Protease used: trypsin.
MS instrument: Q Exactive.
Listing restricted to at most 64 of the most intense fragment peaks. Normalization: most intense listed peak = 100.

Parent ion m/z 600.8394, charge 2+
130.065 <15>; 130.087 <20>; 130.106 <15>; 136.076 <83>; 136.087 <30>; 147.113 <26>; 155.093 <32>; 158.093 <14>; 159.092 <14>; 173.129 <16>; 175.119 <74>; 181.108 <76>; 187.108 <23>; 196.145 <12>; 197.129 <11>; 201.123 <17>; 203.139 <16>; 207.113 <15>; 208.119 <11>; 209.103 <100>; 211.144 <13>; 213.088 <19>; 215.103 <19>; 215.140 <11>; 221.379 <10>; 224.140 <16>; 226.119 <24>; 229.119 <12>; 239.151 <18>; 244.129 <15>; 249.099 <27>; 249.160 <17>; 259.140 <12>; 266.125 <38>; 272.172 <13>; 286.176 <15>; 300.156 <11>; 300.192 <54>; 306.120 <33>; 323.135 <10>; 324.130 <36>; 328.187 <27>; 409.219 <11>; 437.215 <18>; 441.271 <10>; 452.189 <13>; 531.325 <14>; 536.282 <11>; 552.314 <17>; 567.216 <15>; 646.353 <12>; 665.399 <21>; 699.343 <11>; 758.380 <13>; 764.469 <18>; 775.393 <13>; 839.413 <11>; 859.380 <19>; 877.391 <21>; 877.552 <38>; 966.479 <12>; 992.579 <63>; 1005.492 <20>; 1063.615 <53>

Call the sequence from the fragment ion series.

The precursor's neutral mass is 1199.664 Da, given m/z 600.8394 and charge 2+.

y series, C-terminal residue first, counted from water plus a proton (19.018):
y1 175.119: +156.101 = R
y? 552.314: +377.195 = a gap (residues unknown)
y? 665.399: +113.085 = L/I
y? 764.469: +99.070 = V
y? 877.552: +113.083 = L/I
y? 992.579: +115.027 = D
y? 1063.615: +71.036 = A
Final y -> MH+: 137.06 = H

With a proton (1.007) as the starting point, the b ladder from the N-terminus reads:
b2 209.103: +208.096 = a gap, perhaps A + H
b3 324.130: +115.027 = D
b4 437.215: +113.085 = L/I
b5 536.282: +99.067 = V

Result: HADLVL[gap 377.195]R, incomplete where a mass is shown. Leu and Ile weigh the same, so both are written L.

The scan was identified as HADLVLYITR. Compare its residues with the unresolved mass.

- YIT: calculated 377.195, observed 377.195
Whole peptide: calculated 1199.666 Da, measured 1199.664.

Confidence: 0.99
Identified fragments: 175.119 = y1, 552.314 = y4, 665.399 = y5, 764.469 = y6, 877.552 = y7, 992.579 = y8, 1063.615 = y9, 209.103 = b2, 324.130 = b3, 437.215 = b4, 536.282 = b5, 158.093 = y1-NH3, 259.140 = y2-NH3, 306.120 = b3-H2O, 181.108 = a2, 409.219 = a4, 197.129 = int IT-H2O, 201.123 = int DL-CO, 215.140 = int IT, 229.119 = int DL, 300.156 = int ADL, 328.187 = int DLV, 441.271 = int DLVL, 136.076 = Y immonium